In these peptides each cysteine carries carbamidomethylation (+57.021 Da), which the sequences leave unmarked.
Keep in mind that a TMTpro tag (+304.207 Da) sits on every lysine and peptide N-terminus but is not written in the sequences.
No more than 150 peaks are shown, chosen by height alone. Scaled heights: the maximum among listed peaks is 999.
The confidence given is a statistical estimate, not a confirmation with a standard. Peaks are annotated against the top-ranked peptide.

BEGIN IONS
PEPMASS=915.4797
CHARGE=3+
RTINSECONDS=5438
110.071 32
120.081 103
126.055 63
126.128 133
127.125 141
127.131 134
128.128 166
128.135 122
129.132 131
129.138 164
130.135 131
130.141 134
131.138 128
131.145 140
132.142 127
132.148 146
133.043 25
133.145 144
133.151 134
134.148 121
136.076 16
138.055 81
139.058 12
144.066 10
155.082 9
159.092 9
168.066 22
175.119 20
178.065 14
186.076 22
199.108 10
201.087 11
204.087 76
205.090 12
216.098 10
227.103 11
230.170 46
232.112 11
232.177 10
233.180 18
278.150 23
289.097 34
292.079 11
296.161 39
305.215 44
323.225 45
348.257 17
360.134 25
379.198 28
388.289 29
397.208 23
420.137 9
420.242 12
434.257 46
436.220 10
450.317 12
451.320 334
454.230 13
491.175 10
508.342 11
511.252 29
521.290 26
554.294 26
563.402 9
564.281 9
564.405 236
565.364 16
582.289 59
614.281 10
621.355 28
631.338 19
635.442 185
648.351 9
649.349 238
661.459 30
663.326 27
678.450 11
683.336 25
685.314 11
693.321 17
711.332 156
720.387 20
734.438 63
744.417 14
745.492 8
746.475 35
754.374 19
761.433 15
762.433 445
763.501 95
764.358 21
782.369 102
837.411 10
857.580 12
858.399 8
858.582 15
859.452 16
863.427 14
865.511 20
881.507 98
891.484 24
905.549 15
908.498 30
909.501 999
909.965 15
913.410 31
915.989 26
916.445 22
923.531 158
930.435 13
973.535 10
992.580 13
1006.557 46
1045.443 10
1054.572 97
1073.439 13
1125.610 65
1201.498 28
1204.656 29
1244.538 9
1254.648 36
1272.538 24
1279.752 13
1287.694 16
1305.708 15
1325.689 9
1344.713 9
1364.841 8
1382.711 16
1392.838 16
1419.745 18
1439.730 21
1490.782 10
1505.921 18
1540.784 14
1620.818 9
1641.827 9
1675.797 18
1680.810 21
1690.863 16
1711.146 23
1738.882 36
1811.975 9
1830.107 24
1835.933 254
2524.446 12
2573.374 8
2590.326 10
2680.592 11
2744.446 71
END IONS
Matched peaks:
- y1 +K, 451.320
- y2 +L, 564.405
- y3 +A, 635.442
- y4 +Q, 763.501
- y5 +C, 923.531
- y6 +M, 1054.572
- y7 +A, 1125.610
- y8 +E, 1254.648
- y9 +A, 1325.689
- y10 +G, 1382.711
- y11 +G, 1439.730
- y12 +T, 1540.784
- y13 +T, 1641.827
- y14 +P, 1738.882
- y15 +P, 1835.933
- b1 +E, 434.257
- b2 +S, 521.290
- b3 +Q, 649.349
- b4 +I, 762.433
- b5 +F, 909.501
- b6 +P, 1006.557
- b8 +PT, 1204.656
- b9 +T, 1305.708
- b11 +GG, 1419.745
- b12 +A, 1490.782
- b14 +EA, 1690.863
- y4-H2O, 745.492
- y4-NH3, 746.475
- y15-NH3²⁺, 909.965
- b3-H2O, 631.338
- b4-H2O, 744.417
- b5-H2O, 891.484
- b9-H2O, 1287.694
- b10-H2O, 1344.713
- a3, 621.355
- a4, 734.438
- a5, 881.507
- PT internal, 199.108
- AE internal, 201.087
- SQ internal, 216.098
- PPT-H2O internal, 278.150
- CQ internal, 289.097
- MC internal, 292.079
- PPT internal, 296.161
- CQA internal, 360.134
- PPTT internal, 397.208
- MCQ internal, 420.137
- PPTTG internal, 454.230
- AMCQ internal, 491.175
- PPTTGG internal, 511.252
- Imm-F, 120.081
- Imm-C(cam), 133.043
- tag ion, 305.215
- tag reporter, 126.128
- tag reporter, 127.125
- tag reporter, 127.131
- tag reporter, 128.128
- tag reporter, 128.135
- tag reporter, 129.132
- tag reporter, 129.138
- tag reporter, 130.135
- tag reporter, 130.141
- tag reporter, 131.138
- tag reporter, 131.145
- tag reporter, 132.142
- tag reporter, 132.148
- tag reporter, 133.145
- tag reporter, 133.151
- tag reporter, 134.148
Proposed peptides:
#1 ESQIFPPTTGGAEAMCQALK | 0.99
Mods: only the fixed ones | Calculated monoisotopic mass: 2743.4170 Da | Matched intensity: 77% | Backbone bonds with an ion: 19 of 19 | Protein match: Cytosolic Fe-S cluster assembly factor NUBP1 (Nubp1, Q5I0L4) | Species: Rattus norvegicus | Observed mass: 2743.417 Da

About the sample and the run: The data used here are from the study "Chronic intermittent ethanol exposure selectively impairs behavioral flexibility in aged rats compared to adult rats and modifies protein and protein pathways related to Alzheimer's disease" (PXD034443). The material is from Rattus norvegicus. Conditions of this sample: material: hippocampus; time: young adult (8 weeks old at start); tmt mix: ethanol gavage and water gavage rats; fraction: 2. The protease here was trypsin. What were the spectra measured on? Q Exactive HF.